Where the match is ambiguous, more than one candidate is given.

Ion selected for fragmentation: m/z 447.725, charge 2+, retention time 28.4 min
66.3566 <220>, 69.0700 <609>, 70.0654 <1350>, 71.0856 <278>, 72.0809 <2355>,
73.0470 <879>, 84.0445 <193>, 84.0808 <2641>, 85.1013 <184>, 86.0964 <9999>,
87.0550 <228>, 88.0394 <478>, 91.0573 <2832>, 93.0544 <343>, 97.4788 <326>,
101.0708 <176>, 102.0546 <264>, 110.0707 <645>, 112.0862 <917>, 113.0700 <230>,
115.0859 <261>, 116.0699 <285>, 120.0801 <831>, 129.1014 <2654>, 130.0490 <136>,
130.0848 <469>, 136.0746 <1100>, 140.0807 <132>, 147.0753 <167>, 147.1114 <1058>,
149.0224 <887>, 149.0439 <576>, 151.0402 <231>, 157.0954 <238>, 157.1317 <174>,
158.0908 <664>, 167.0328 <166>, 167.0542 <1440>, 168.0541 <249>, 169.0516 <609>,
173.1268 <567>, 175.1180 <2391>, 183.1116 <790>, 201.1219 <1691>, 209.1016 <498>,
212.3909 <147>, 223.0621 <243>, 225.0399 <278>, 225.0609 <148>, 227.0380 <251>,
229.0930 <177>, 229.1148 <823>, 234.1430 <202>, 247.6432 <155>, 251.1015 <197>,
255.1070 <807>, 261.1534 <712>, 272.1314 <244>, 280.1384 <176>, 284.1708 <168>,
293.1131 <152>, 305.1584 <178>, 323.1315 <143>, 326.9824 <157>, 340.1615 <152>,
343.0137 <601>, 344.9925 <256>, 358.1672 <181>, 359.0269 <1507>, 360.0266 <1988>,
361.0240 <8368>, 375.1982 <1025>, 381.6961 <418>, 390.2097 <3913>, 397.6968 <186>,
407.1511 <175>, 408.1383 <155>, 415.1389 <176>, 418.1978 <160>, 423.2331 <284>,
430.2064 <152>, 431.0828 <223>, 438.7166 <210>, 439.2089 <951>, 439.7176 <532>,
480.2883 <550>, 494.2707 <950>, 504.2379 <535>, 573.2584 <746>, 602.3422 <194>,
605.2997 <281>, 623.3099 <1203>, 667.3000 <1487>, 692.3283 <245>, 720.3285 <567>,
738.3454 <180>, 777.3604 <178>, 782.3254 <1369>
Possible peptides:
1. DREATFR	99%
Monoisotopic mass: 893.4355 Da; Explained intensity: 21%; Protein's organism: Saccharomyces cerevisiae; Precursor neutral mass: 893.435 Da; Order taken from the database: none
Fragment annotation: 390.21 -> y6^2; 175.12 -> y1; 623.31 -> y5; 439.21 -> parent-NH3^2; 494.27 -> y4; 112.09 -> imm. R-NH3; 120.08 -> imm. F; 255.11 -> b2-NH3; 573.26 -> b5; 158.09 -> y1-NH3; 720.33 -> b6; 88.04 -> a1; 381.70 -> y6-NH3^2; 423.23 -> y3; 605.30 -> y5-H2O; 102.05 -> imm. E; 692.33 -> a6; 272.13 -> b2; 438.72 -> parent-H2O^2; 84.04 -> imm. E-H2O; 305.16 -> y2-NH3
Likely co-fragmented peptide: IDYENNK, 2+, precursor 448.21. Ions: 147.11 -> y1; 229.11 -> b2; 261.15 -> y2; 375.20 -> y3; 504.24 -> y4; 667.30 -> y5; 782.33 -> y6

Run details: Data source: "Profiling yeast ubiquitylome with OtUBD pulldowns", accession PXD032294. Source species: Saccharomyces cerevisiae. Sample conditions: material: whole cell lysate, affinity pulldown eluate; medium: YPD; time: mid-exponential phase. The digesting enzyme was trypsin. Data were collected on Q Exactive.